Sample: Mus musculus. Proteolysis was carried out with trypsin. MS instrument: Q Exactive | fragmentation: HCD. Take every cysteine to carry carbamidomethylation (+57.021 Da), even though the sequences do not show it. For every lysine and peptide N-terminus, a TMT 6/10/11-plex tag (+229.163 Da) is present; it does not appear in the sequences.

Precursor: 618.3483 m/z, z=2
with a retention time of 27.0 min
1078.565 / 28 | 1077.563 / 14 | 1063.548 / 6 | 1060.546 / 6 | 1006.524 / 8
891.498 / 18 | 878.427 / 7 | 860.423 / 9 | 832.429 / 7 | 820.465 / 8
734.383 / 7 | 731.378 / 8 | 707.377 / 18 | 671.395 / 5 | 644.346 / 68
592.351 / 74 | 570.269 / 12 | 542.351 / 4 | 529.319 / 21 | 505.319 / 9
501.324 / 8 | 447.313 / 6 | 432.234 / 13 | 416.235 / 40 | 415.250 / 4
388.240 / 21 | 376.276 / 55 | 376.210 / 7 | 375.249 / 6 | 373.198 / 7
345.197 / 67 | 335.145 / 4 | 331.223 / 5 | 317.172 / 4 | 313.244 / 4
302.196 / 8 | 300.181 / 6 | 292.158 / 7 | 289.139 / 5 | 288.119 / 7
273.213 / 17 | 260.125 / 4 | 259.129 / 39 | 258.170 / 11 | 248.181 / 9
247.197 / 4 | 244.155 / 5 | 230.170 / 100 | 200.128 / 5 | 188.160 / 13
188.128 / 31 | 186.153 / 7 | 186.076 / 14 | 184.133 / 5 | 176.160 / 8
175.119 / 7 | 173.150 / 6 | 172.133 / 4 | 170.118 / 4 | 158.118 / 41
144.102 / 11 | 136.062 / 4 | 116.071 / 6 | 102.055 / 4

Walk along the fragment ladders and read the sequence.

The precursor ion (m/z 618.3483, charge 2+) has a neutral mass of 1234.682 Da.

The y ions, taken from the C-terminus, build up from water plus a proton (19.018):
y1 376.276: +357.258 = K(+229.16)
y2 505.319: +129.043 = E
y3 592.351: +87.032 = S
y4 707.377: +115.026 = D
y5 820.465: +113.088 = L/I
y6 891.498: +71.033 = A
From the last y ion to the whole peptide (MH+): 344.19 = D with the terminal +229.16

b ladder from the N-terminus, baseline proton = 1.007:
b1 345.197: +344.190 = D with the terminal +229.16
b2 416.235: +71.038 = A
b3 529.319: +113.084 = L/I
b4 644.346: +115.027 = D
b5 731.378: +87.032 = S
b6 860.423: +129.045 = E
From the end of the b ladder to the whole peptide (MH+, less water): 357.26 = K(+229.16)

Match = DALDSEK, mass (calc.) = 1234.681 Da. Caveat: nothing in these steps tells L from I.

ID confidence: near certain, 99%
Fragment assignments: y(1) (376.28), y(2) (505.32), y(3) (592.35), y(4) (707.38), y(5) (820.47), y(6) (891.50), b(1) (345.20), b(2) (416.24), b(3) (529.32), b(4) (644.35), b(5) (731.38), b(6) (860.42), a(2) (388.24), a(3) (501.32), a(6) (832.43), E immonium (102.06), intact tag (230.17)